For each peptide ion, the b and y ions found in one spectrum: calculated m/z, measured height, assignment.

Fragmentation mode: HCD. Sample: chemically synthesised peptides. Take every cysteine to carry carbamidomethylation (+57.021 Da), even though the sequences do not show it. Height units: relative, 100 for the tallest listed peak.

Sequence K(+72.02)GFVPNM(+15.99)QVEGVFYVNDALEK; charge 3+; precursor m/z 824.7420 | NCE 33
147.11 36 y(1)
258.14 42 b(2)
389.24 12 y(3)
405.21 100 b(3)
431.71 18 b(7)++
504.28 46 b(4)
689.35 35 y(6)
715.38 19 b(6)
788.41 35 y(7)
951.48 62 y(8)
990.47 33 b(8)
1098.55 56 y(9)
1254.64 16 y(11)
1275.60 20 b(11)
1383.68 45 y(12)

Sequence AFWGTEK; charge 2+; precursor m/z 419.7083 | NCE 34
147.11 60 y(1)
219.11 16 b(2)
276.16 31 y(2)
377.20 24 y(3)
434.22 72 y(4)
620.30 100 y(5)
767.37 11 y(6)

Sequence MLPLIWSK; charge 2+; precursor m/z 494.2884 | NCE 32
147.11 11 y(1)
234.14 14 y(2)
245.13 20 b(2)
267.16 1 y(4)++
323.70 20 y(5)++
342.18 1 b(3)
372.23 100 y(6)++
420.22 36 y(3)
428.77 1 y(7)++
455.27 1 b(4)
533.31 40 y(4)
568.35 1 b(5)
646.39 27 y(5)
743.45 94 y(6)
856.53 3 y(7)

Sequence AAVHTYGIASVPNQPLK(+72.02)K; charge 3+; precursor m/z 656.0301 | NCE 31
143.08 4 b(2)
147.11 41 y(1)
242.15 2 b(3)
279.19 5 y(4)++
347.23 17 y(2)
379.21 9 b(4)
407.22 5 b(8)++
442.73 1 b(9)++
448.76 85 y(7)++
460.31 3 y(3)
480.26 10 b(5)
486.25 4 b(10)++
498.30 3 y(8)++
557.37 49 y(4)
577.33 2 y(10)++
584.31 7 b(12)++
633.87 9 y(11)++
643.32 5 b(6)
685.42 9 y(5)
700.34 22 b(7)
705.36 3 b(14)++
799.47 15 y(6)
810.43 4 b(16)++
813.43 35 b(8)
862.97 23 y(15)++
884.46 10 b(9)
896.52 100 y(7)
910.49 1 b(17)++
971.49 15 b(10)
1070.56 2 b(11)

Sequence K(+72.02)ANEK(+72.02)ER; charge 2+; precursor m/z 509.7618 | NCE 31
175.12 22 y(1)
272.16 31 b(2)
304.16 11 y(2)
317.16 2 y(4)++
386.20 12 b(3)
422.71 1 b(6)++
504.28 22 y(3)
515.25 4 b(4)
633.32 28 y(4)
715.36 2 b(5)
747.36 100 y(5)
818.40 60 y(6)
844.40 1 b(6)

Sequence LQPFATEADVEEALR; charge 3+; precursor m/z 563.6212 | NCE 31
175.12 78 y(1)
180.12 2 y(3)++
242.15 48 b(2)
244.65 1 y(4)++
288.20 14 y(2)
309.17 1 y(5)++
358.70 5 y(6)++
359.24 25 y(3)
416.21 1 y(7)++
486.27 7 b(4)
488.28 51 y(4)
557.31 13 b(5)
617.33 100 y(5)
658.36 9 b(6)
716.39 35 y(6)
724.36 9 y(13)++
787.40 23 b(7)
788.39 7 y(14)++
831.42 38 y(7)
902.46 17 y(8)
973.46 7 b(9)
1031.50 5 y(9)
1072.53 1 b(10)
1132.55 3 y(10)
1201.57 1 b(11)
1203.59 10 y(11)
1350.65 5 y(12)

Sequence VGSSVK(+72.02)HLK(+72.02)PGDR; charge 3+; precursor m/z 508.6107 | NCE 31
157.10 80 b(2)
175.12 67 y(1)
222.61 2 y(4)++
244.13 24 b(3)
290.15 2 y(2)
347.17 3 y(3)
440.75 3 b(8)++
444.22 100 y(4)
447.74 23 y(7)++
547.80 28 y(8)++
597.34 32 y(9)++
640.85 33 y(10)++
644.34 35 y(5)
675.36 4 b(12)++
684.37 45 y(11)++
712.88 84 y(12)++
757.42 25 y(6)
880.49 3 b(8)
894.48 33 y(7)
1094.60 8 y(8)

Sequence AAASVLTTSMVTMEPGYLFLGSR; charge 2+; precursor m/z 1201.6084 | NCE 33
143.08 7 b(2)
175.12 17 y(1)
214.12 9 b(3)
301.15 8 b(4)
319.17 10 y(3)
400.22 8 b(5)
432.26 6 y(4)
513.30 6 b(6)
579.32 10 y(5)
614.35 6 b(7)
692.41 4 y(6)
715.40 3 b(8)
855.47 3 y(7)
1009.55 100 y(9)
1138.59 30 y(10)
1269.63 23 y(11)
1370.68 57 y(12)
1469.75 40 y(13)
1600.79 17 y(14)
1687.82 18 y(15)
1788.87 17 y(16)
1889.91 13 y(17)